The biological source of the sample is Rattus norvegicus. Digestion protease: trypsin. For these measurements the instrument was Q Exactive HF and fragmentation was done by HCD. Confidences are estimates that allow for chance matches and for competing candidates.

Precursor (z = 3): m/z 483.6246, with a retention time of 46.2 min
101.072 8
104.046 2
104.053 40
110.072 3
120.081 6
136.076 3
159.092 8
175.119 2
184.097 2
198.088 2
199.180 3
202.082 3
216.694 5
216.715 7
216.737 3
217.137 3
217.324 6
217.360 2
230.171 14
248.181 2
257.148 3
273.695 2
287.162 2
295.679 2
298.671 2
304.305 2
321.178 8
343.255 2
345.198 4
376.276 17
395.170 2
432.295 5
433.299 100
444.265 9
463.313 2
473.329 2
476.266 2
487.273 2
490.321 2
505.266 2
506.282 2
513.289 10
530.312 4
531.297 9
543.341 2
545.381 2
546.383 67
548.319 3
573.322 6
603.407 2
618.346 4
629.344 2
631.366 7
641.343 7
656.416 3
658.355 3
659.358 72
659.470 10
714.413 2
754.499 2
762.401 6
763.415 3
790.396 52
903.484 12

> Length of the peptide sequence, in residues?
Length: 9 residues.

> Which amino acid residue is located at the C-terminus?
K (lysine).

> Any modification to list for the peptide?
Yes. What should be reported: a TMT 6/10/11-plex tag on the N-terminus and a TMT 6/10/11-plex tag on K9.

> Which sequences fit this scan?
[+229.1629]-DVSQMLLGK[+229.1629]
Certainty: firm, 99%

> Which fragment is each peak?
376.276 [y1]; 433.299 [y2]; 546.383 [y3]; 273.695 [y3++]; 659.470 [y4]; 345.198 [b1]; 444.265 [b2]; 531.297 [b3]; 659.358 [b4]; 790.396 [b5]; 903.484 [b6]; 513.289 [b3-H2O]; 641.343 [b4-H2O]; 631.366 [a4]; 762.401 [a5]; 101.072 [imm. Q]; 104.053 [imm. M]; 230.171 [tag ion]

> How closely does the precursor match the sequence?
The computed m/z is 483.6231; the error is therefore +3.1 ppm.

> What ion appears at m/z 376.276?
For m/z 376.276, the assignment is y1: the last residue (K), charge 1+.

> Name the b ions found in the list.
b1, b2, b3, b4, b5 and b6.

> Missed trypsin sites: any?
None present.